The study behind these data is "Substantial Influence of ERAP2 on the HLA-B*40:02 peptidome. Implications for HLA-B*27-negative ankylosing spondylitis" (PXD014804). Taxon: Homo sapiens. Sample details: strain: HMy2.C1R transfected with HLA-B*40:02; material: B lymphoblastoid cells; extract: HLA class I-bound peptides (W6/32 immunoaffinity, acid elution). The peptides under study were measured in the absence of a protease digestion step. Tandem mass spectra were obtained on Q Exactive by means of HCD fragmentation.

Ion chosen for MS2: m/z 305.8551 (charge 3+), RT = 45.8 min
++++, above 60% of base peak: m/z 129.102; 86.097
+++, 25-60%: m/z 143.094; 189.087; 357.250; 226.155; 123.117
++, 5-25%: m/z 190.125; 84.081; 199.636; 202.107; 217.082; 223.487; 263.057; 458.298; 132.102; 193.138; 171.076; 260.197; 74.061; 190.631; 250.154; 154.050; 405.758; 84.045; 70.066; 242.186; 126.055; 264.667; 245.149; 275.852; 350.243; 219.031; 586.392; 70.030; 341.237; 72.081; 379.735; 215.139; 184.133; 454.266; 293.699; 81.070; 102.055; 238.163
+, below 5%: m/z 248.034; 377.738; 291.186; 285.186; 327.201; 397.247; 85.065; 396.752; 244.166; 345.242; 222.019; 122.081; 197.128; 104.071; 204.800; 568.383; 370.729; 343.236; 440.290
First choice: SELKTPKL
Posterior probability: 99%
Could also be: -
Modifications: none
Chemical formula: C41H74N10O13
Mass error: -0.2 ppm
Matched intensity: 39%
Bonds covered: 6 of 7
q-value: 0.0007
Protein's organism: Homo sapiens
Precursor neutral mass: 914.543 Da
Ion assignments: 70.066 [imm P] | 74.061 [imm T] | 84.045 [imm E-H2O] | 84.081 [imm K-NH3] | 86.097 [imm L/I] | 102.055 [imm E] | 132.102 [y_1] | 189.087 [a_2] | 217.082 [b_2] | 242.186 [y_2-H2O] | 260.197 [y_2] | 285.186 [y_5-NH3^2] | 293.699 [y_5^2] | 327.201 [internal KTP] | 341.237 [y_6-H2O^2] | 343.236 [internal LKT] | 350.243 [y_6^2] | 357.250 [y_3] | 405.758 [y_7-H2O^2] | 440.290 [y_4-H2O] | 458.298 [y_4] | 568.383 [y_5-H2O] | 586.392 [y_5]